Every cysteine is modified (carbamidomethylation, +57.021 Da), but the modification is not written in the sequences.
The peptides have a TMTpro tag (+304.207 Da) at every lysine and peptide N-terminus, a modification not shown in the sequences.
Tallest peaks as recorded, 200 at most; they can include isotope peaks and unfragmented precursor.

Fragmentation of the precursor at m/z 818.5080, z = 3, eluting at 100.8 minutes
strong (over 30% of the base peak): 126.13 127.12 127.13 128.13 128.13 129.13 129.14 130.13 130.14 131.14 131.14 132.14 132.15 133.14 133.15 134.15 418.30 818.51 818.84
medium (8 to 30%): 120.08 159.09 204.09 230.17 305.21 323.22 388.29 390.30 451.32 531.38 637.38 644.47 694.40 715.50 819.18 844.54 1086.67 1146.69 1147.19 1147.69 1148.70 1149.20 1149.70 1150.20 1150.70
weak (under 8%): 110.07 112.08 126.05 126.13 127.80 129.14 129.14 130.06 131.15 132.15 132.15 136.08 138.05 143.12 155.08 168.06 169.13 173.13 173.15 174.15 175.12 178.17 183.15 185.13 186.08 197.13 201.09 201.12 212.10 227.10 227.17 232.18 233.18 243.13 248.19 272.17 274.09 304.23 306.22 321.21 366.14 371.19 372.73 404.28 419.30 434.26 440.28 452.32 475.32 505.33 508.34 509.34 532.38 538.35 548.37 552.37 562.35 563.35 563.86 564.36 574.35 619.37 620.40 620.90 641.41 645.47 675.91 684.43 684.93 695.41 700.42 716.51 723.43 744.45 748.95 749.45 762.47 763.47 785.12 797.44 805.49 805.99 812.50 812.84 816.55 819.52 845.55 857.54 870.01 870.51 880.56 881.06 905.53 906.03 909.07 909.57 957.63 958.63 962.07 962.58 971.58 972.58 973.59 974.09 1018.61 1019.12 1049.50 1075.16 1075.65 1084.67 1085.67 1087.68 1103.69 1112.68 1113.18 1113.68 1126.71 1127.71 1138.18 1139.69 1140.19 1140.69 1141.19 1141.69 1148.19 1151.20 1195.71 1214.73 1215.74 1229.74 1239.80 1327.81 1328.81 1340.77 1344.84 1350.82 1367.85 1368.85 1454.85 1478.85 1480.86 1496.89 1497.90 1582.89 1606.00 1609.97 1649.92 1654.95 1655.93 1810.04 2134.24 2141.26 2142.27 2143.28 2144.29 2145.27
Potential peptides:
1. ILLAELEQLKGQ[+0.9840]GK, probability 99%
Formula: C93[13C]21H196N20[15N]6O31; Calculated monoisotopic mass: 2452.5086 Da; Source protein: Vimentin (VIM, P08670); Location: 130-143; Neutral mass: 2452.502 Da; Residues the ladder does not order: none
What each peak is:
126.13  reporter
126.13  reporter
127.12  reporter
127.13  reporter
128.13  reporter
128.13  reporter
129.13  reporter
129.14  reporter
129.14  reporter
129.14  reporter
130.13  reporter
130.14  reporter
131.14  reporter
131.14  reporter
131.15  reporter
132.14  reporter
132.15  reporter
132.15  reporter
132.15  reporter
133.14  reporter
133.15  reporter
134.15  reporter
185.13  LA internal
201.09  AE internal
227.17  LL internal
243.13  EL internal
305.21  tag ion
306.22  tag ion iso1
371.19  LEQ internal
390.30  a1
418.30  b1
419.30  b1 iso1
451.32  y1
452.32  y1 iso1
508.34  y2
509.34  y2 iso1
531.38  b2
532.38  b2 iso1
563.86  y5(2+)
564.36  y5(2+) iso1
619.37  y3-H2O
620.40  y6(2+)
620.90  y6(2+) iso1
637.38  y3
644.47  b3
645.47  b3 iso1
675.91  y7-NH3(2+)
684.43  y7(2+)
684.93  y7(2+) iso1
694.40  y4
695.41  y4 iso1
715.50  b4
716.51  b4 iso1
748.95  y8(2+)
749.45  y8(2+) iso1
805.49  y9(2+)
805.99  y9(2+) iso1
812.50  precursor-H2O(3+)
812.84  precursor-NH3(3+)
816.55  a5
818.51  precursor(3+)
818.84  precursor(3+) iso1
819.18  precursor(3+) iso2
819.52  precursor(3+) iso3
844.54  b5
845.55  b5 iso1
870.01  y10(2+)
870.51  y10(2+) iso1
880.56  b10(2+)
881.06  b10(2+) iso1
905.53  y11(2+)
906.03  y11(2+) iso1
909.07  b11(2+)
909.57  b11(2+) iso1
957.63  b6
958.63  b6 iso1
962.07  y12(2+)
962.58  y12(2+) iso1
973.59  b12(2+)
974.09  b12(2+) iso1
1018.61  y13(2+)
1019.12  y13(2+) iso1
1086.67  b7
1087.68  b7 iso1
1126.71  y5
1127.71  y5 iso1
1214.73  b8
1215.74  b8 iso1
1239.80  y6
1327.81  b9
1328.81  b9 iso1
1350.82  y7-NH3
1367.85  y7
1368.85  y7 iso1
1496.89  y8
1497.90  y8 iso1
1609.97  y9
1810.04  y11

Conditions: The biological material was derived from Homo sapiens. Cleaved with trypsin. Measured on Orbitrap Exploris 480 (HCD).